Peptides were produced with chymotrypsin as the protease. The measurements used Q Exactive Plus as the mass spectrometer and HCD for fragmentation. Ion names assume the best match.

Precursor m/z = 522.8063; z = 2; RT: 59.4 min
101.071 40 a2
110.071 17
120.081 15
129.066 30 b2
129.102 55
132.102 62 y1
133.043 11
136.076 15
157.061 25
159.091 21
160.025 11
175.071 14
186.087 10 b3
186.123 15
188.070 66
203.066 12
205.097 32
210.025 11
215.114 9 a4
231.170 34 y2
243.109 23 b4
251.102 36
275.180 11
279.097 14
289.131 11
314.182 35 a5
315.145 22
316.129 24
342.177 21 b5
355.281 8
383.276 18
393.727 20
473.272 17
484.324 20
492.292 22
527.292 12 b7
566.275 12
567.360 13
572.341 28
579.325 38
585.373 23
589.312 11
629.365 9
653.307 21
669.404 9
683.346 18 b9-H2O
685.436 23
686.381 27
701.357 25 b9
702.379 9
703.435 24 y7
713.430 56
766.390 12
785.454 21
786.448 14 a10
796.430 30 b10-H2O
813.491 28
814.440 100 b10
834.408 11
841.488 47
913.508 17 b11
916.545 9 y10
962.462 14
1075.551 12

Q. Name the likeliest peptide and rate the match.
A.
  GAGGVGKSSLVL (prob. 99%)